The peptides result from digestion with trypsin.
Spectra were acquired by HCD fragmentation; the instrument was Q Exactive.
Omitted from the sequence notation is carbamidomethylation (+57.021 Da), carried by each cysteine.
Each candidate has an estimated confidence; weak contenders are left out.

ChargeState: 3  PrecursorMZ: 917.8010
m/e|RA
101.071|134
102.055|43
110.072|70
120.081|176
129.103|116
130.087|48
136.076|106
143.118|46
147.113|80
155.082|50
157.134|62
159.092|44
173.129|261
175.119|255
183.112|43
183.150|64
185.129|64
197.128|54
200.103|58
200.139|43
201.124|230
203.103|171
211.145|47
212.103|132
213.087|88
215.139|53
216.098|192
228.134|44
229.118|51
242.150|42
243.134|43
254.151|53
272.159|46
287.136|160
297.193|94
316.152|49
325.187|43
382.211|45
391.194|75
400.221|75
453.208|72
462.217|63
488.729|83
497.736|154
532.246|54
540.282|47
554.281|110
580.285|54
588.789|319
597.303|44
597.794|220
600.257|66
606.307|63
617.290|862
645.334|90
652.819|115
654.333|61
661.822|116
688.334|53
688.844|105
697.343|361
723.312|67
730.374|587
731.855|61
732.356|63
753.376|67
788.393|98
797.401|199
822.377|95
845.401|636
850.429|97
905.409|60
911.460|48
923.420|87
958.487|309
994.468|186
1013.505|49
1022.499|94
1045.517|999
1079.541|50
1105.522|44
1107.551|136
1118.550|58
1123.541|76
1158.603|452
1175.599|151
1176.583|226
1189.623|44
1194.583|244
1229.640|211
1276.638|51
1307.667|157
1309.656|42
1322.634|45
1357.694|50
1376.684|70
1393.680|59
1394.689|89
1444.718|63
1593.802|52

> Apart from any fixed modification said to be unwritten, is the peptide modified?
No, none.

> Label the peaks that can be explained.
y1 +R = 175.12, y3 +TD = 391.19, y5 +PE = 617.29, y6 +L = 730.37, y7 +D = 845.40, y8 +L = 958.49, y9 +S = 1045.52, y10 +I = 1158.60, y11 +A = 1229.64, y12 +Q = 1357.69, y13 +S = 1444.72, b2 +SL = 201.12, b8 = 923.42, b8++ = 462.22, b9 +V = 1022.50, b10 +T = 1123.54, b11 +A = 1194.58, b11++ = 597.79, b12 +L = 1307.67, b12++ = 654.33, b13 +S = 1394.69, b15 +QA = 1593.80, b15++ = 797.40, b2-H2O = 183.11, b8-H2O = 905.41, b8-H2O++ = 453.21, b11-H2O++ = 588.79, b12-H2O++ = 645.33, b13-H2O = 1376.68, b13-H2O++ = 688.84, b15-H2O++ = 788.39, a2 = 173.13, int(AL-CO) = 157.13, int(LP-CO) = 183.15, int(AL) = 185.13, int(QA) = 200.10, int(LP) = 211.15, int(SQ) = 216.10, int(LD) = 229.12, int(VTA-H2O) = 254.15, int(VTA) = 272.16, int(SQA) = 287.14, int(DVT) = 316.15, int(ALSQ) = 400.22, int(PPFHED) = 723.31, immonium Q = 101.07, immonium E = 102.06, immonium H = 110.07, immonium F = 120.08

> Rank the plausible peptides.
1. SLPPFHEDVTALSQAISLDLPETDR: almost certain

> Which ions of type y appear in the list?
y1, y3, y5, y6, y7, y8, y9, y10, y11, y12 and y13.

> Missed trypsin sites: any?
None present.